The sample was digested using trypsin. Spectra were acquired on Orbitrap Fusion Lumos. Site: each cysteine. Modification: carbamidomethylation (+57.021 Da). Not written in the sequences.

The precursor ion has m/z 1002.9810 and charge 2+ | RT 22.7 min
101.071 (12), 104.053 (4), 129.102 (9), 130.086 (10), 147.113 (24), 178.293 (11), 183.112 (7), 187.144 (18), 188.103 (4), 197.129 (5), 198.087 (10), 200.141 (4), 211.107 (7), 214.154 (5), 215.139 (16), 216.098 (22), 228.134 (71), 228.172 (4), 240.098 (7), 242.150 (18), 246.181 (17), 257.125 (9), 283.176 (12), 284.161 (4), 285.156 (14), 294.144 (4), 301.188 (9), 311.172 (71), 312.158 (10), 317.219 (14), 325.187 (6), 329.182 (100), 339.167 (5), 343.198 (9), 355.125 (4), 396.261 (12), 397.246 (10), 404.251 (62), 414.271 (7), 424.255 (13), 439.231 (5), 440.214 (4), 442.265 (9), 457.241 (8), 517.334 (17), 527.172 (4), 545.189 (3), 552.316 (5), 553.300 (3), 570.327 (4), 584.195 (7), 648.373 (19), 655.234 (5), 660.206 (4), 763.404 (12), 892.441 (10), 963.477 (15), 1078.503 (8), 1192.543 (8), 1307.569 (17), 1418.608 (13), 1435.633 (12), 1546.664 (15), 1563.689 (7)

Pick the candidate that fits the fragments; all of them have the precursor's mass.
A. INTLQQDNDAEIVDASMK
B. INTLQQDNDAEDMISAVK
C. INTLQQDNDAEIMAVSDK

Chosen: B (INTLQQDNDAEDMISAVK). Matched b and y ions by option: 13 for A, 18 for B and 13 for C.

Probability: 0.99
Interpreted peaks:
| m/z | ion |
|---|---|
| 147.11 | y1 |
| 246.18 | y2 |
| 317.22 | y3 |
| 404.25 | y4 |
| 517.33 | y5 |
| 648.37 | y6 |
| 763.40 | y7 |
| 892.44 | y8 |
| 963.48 | y9 |
| 1078.50 | y10 |
| 1192.54 | y11 |
| 1307.57 | y12 |
| 1435.63 | y13 |
| 1563.69 | y14 |
| 228.13 | b2 |
| 329.18 | b3 |
| 442.27 | b4 |
| 570.33 | b5 |
| 129.10 | y1-H2O |
| 130.09 | y1-NH3 |
| 228.17 | y2-H2O |
| 1418.61 | y13-NH3 |
| 1546.66 | y14-NH3 |
| 211.11 | b2-NH3 |
| 311.17 | b3-H2O |
| 312.16 | b3-NH3 |
| 424.26 | b4-H2O |
| 552.32 | b5-H2O |
| 553.30 | b5-NH3 |
| 200.14 | a2 |
| 301.19 | a3 |
| 414.27 | a4 |
| 187.14 | internal-TL-CO |
| 188.10 | internal-NT-CO |
| 197.13 | internal-TL-H2O |
| 198.09 | internal-NT-H2O |
| 214.15 | internal-LQ-CO |
| 215.14 | internal-TL |
| 216.10 | internal-NT |
| 242.15 | internal-LQ |
| 257.13 | internal-QQ |
| 325.19 | internal-TLQ-H2O |
| 343.20 | internal-TLQ |
| 457.24 | internal-NTLQ |
| 101.07 | Q immonium |
| 104.05 | M immonium |